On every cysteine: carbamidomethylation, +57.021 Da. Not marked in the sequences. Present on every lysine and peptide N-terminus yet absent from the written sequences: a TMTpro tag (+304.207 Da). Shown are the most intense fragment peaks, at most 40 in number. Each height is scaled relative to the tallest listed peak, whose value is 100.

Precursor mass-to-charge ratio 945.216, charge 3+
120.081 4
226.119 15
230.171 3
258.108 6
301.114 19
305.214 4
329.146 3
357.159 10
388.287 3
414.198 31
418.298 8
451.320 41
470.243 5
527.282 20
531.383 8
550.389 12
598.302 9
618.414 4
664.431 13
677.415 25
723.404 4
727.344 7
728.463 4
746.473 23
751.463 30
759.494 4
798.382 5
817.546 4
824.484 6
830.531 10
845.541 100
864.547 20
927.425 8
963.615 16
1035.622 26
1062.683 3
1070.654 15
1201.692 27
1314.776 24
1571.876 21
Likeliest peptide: IISQVPQMLQEAEVVISNVK
Confidence: confident
Mods: only the fixed ones
Elemental formula: C114[13C]14H219N27[15N]4O37S
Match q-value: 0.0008
Protein: Protein LYRIC (MTDH, A0A9F2WHS1)
Protein positions: 587-606
Species: Python bivittatus
Assignments:
b(5)	845.541
y(1)	451.320
y(4)	751.463
b(8)	1201.692
b(9)	1314.776
b(4)	746.473
b(11)	1571.876
y(5)	864.547
y(6)	963.615
b(7)	1070.654
int PQ	226.119
y(3)	664.431
y(2)	550.389
int PQM	357.159
int PQMLQ	598.302
b(1)	418.298
b(2)	531.383
int PQMLQE	727.344
int QE	258.108
int PQML	470.243
a(5)	817.546
whole tag	305.214
b(4)-H2O	728.463
b(3)	618.414
int QEA	329.146
y(7)	1062.683

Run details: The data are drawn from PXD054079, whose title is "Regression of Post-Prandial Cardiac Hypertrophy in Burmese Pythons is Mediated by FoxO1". This sample is of Python bivittatus origin. The sample: material: heart ventricle tissue; mixed: pooled feeding timepoints (TMT multiplex). Proteolysis: trypsin. Recorded on Q Exactive HF-X. Peaks come from MaxQuant's processed lists, in which most multiply charged fragments are given as 1+.